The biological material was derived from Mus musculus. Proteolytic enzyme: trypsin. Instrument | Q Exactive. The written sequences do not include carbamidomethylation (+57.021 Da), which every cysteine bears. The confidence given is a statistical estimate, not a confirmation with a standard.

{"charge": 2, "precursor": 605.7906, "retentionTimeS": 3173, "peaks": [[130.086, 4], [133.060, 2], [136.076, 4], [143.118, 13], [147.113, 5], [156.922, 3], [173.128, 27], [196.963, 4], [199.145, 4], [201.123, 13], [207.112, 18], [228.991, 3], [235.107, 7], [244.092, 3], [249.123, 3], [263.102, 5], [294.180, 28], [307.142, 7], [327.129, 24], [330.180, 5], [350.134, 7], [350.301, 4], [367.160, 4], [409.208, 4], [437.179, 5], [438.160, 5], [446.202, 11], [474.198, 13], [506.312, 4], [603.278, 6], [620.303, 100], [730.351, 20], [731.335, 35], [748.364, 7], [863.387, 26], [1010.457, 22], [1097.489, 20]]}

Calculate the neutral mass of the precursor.
That works out to 1209.567 Da: (m/z − 1.00728) × 2.

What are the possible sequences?
LSFDQPNDFK (0.99)

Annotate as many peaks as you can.
130.09 -> y(1)-NH3, 147.11 -> y(1), 173.13 -> a(2), 201.12 -> b(2), 207.11 -> internal-SF-CO, 235.11 -> internal-SF, 244.09 -> internal-DQ, 263.10 -> internal-FD, 294.18 -> y(2), 327.13 -> internal-PND, 330.18 -> b(3)-H2O, 350.13 -> internal-SFD, 409.21 -> y(3), 474.20 -> internal-PNDF, 603.28 -> y(5)-NH3, 620.30 -> y(5), 730.35 -> y(6)-H2O, 731.34 -> y(6)-NH3, 748.36 -> y(6), 863.39 -> y(7), 1010.46 -> y(8), 1097.49 -> y(9)